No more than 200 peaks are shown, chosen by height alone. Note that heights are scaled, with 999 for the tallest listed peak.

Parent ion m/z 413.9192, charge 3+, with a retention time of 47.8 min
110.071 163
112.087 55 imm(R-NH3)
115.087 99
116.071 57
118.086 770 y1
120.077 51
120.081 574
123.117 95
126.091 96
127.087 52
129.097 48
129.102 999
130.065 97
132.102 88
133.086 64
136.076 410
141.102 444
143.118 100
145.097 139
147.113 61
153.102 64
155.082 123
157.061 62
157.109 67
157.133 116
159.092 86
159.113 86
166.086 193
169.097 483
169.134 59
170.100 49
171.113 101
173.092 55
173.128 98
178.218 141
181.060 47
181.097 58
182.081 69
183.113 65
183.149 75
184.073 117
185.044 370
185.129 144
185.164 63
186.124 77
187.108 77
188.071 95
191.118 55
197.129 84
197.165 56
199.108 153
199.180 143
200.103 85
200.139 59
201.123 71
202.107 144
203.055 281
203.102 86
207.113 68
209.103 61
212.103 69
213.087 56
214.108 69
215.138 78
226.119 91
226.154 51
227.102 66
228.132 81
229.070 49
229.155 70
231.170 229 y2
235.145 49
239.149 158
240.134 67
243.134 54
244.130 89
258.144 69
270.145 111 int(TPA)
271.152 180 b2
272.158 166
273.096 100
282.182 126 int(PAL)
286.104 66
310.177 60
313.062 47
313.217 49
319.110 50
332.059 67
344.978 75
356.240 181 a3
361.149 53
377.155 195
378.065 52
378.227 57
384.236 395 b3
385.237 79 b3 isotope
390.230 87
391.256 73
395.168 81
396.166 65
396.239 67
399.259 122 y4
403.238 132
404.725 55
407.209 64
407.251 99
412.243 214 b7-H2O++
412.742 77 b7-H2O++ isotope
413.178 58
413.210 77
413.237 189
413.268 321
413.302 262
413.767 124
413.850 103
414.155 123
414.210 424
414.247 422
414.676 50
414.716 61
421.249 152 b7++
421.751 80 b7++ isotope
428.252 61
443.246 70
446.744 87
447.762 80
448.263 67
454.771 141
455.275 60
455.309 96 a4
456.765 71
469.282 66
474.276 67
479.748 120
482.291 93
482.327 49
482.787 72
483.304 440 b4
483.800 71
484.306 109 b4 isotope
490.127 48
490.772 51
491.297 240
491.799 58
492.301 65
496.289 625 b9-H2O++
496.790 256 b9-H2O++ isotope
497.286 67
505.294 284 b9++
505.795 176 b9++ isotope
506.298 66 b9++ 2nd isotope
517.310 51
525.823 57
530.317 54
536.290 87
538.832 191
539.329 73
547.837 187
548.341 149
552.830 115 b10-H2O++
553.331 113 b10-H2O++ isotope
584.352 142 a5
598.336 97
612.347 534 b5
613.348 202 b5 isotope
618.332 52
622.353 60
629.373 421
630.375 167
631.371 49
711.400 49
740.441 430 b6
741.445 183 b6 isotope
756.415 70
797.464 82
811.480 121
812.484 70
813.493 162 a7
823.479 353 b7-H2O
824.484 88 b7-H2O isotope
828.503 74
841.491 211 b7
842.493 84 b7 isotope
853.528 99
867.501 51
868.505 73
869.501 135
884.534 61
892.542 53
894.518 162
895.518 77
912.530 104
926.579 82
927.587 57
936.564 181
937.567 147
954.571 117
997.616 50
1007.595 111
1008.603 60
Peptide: RNLVEKTPALV
Probability correct: 99%
Modified residues: none | Formula: C55H98N16O16 | Intensity explained: 29% | Backbone bonds with an ion: 8 of 10

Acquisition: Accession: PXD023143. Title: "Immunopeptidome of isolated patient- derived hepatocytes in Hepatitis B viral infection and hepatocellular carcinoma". The sample comes from Homo sapiens. Experimental condition: extract: HLA-I bound peptides (immunoprecipitation). Which protease was used? None; the peptides were measured undigested. Fragmentation: HCD; instrument: Orbitrap Fusion Lumos.